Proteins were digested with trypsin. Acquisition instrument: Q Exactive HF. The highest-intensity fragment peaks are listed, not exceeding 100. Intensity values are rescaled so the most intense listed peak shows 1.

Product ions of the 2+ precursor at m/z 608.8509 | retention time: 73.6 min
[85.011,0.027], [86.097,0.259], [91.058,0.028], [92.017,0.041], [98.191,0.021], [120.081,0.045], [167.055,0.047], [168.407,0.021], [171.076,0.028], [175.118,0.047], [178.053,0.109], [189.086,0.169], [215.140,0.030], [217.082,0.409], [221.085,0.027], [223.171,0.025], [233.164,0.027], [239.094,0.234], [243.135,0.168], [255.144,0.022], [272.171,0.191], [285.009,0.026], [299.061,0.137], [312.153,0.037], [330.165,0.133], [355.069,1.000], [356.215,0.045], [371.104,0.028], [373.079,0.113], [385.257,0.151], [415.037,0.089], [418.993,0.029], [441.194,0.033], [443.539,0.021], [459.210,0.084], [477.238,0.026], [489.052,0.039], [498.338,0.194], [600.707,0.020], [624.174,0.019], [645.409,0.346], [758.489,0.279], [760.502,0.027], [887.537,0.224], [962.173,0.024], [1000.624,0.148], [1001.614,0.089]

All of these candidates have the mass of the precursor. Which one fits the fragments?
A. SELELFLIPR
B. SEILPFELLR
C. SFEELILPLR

The answer is A, SELELFLIPR.

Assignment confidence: high, 99%
Ions assigned: b(2) = 217.08, y(5) = 645.41, y(6) = 758.49, imm. L/I = 86.10, y(7) = 887.54, y(4) = 498.34, y(2) = 272.17, a(2) = 189.09, int. EL = 243.14, y(3) = 385.26, y(8) = 1000.62, b(3) = 330.17, b(4) = 459.21, y(1) = 175.12, imm. F = 120.08, b(3)-H2O = 312.15, b(4)-H2O = 441.19, int. EL-CO = 215.14, y(2)-NH3 = 255.14